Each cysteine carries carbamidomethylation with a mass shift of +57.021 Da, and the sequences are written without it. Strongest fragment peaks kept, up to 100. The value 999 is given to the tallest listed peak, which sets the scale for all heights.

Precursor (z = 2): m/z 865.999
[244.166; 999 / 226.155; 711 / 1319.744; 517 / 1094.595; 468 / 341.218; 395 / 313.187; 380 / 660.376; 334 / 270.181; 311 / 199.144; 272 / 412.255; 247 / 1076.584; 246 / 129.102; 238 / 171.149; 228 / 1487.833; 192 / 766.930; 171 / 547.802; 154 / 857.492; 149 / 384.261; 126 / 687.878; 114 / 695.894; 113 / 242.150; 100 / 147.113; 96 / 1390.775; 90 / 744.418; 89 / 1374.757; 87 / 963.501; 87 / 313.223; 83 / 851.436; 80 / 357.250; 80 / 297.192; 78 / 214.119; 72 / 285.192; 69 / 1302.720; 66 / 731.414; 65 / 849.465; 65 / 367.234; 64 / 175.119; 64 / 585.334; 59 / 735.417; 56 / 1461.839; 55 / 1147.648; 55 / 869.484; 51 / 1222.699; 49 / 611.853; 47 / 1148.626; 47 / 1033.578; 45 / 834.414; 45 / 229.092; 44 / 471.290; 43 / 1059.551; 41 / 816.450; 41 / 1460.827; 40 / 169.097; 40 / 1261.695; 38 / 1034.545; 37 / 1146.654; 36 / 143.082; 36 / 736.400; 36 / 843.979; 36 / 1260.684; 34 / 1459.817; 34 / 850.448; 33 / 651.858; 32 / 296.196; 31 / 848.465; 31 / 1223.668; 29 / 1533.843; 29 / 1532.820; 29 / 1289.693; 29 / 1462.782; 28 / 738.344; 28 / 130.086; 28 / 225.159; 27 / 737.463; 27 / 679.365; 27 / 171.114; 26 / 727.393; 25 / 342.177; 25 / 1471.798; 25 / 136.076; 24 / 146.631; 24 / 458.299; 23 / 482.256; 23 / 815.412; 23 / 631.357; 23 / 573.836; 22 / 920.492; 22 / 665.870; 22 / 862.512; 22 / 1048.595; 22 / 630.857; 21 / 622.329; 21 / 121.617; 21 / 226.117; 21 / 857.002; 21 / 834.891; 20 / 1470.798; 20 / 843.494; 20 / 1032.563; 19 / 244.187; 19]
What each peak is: y1-H2O at 129.102; y1-NH3 at 130.086; internal AA at 143.082; y1 at 147.113; internal AP at 169.097; internal VA at 171.114; a2 at 171.149; b2 at 199.144; internal AAA at 214.119; internal PQ at 226.117; y2-H2O at 226.155; internal NN at 229.092; internal VAA at 242.150; y2 at 244.166; b3 at 270.181; internal APK at 297.192; internal VAAA at 313.187; a4 at 313.223; b4 at 341.218; internal NIN at 342.177; y3 at 357.250; a5 at 384.261; b5 at 412.255; y4 at 471.290; y10++ at 547.802; b12++ at 573.836; y5 at 585.334; y11++ at 611.853; internal PKPQGN at 622.329; b13++ at 630.857; b13++ isotope at 631.357; y12-NH3++ at 651.858; y12++ at 660.376; b14-NH3++ at 679.365; b14++ at 687.878; y13++ at 695.894; y14++ at 731.414; b15-H2O++ at 735.417; b15++ at 744.418; y15++ at 766.930; parent-H2O++ at 857.002; parent-NH3++ at 857.492; b9 at 862.512; y8 at 869.484; b11 at 1033.578; y10 at 1094.595; b12 at 1146.654; y11 at 1222.699; y12-NH3 at 1302.720; y12 at 1319.744; b14 at 1374.757; y13 at 1390.775; b15-NH3 at 1470.798; b15-NH3 isotope at 1471.798; b15 at 1487.833
Match: VVAAAPKPQGNINNLPK
Estimated confidence: 99%
Other contenders: nothing close
Monoisotopic mass: 1729.9839 Da; Matched intensity: 81%; Bonds covered: 13 of 16

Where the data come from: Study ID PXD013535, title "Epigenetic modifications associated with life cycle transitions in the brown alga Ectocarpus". Sampled organism(s): Ectocarpus siliculosus. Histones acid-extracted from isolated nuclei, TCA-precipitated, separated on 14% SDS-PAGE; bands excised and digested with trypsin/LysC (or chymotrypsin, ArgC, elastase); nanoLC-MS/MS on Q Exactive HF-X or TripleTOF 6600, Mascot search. Sample conditions: strain: Ec32; material: histones from isolated nuclei; extract: acid-extracted histones, SDS-PAGE gel band, protease digest. Digestion of the proteins employed trypsin. Acquired on Q Exactive HF-X with HCD.